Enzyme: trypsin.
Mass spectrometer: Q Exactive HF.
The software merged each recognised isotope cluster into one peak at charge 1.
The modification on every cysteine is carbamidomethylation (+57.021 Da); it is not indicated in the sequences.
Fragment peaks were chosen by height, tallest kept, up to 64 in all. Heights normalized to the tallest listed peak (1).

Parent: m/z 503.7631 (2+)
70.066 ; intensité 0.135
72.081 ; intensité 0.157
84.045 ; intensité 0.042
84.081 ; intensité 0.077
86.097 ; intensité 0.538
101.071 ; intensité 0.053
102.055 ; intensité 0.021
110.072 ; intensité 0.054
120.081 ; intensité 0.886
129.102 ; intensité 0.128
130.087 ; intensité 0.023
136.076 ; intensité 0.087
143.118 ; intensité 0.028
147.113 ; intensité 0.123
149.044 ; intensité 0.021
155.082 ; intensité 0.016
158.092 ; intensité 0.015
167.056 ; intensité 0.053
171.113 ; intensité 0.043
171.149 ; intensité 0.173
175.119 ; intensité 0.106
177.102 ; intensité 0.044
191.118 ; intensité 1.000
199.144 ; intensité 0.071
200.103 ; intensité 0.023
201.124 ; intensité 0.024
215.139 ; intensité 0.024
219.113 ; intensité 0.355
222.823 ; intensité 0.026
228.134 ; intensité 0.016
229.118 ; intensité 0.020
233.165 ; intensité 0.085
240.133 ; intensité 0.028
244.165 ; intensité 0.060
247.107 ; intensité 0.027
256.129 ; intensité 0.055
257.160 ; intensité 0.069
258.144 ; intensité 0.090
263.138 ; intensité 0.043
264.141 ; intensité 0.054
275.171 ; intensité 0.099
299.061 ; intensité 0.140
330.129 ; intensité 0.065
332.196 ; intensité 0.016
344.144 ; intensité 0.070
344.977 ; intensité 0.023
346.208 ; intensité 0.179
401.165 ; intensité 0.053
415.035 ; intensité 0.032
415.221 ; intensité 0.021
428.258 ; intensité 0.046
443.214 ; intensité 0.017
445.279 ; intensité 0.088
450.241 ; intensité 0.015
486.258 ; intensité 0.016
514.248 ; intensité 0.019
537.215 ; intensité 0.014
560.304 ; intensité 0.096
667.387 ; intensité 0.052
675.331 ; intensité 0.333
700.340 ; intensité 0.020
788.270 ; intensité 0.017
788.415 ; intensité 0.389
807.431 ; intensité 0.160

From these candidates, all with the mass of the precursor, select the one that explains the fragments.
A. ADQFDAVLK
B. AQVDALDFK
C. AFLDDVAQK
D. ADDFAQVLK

Chosen: C (AFLDDVAQK). How many b and y ions does each candidate match? 1 for A, 3 for B, 9 for C and 2 for D.

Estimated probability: 0.99
Peak labels:
72.08 imm V
84.05 imm Q-NH3
84.08 imm K-NH3
86.10 imm L/I
101.07 imm Q
120.08 imm F
129.10 y1-H2O
130.09 y1-NH3
143.12 int VA-CO
147.11 y1
171.11 int VA
191.12 a2
200.10 int AQ
201.12 int LD-CO
219.11 b2
229.12 int LD
257.16 y2-H2O
258.14 y2-NH3
275.17 y2
330.13 int DDV
332.20 b3
344.14 int LDD
346.21 y3
401.17 int DDVA
443.21 int LDDV
445.28 y4
560.30 y5
675.33 y6
788.42 y7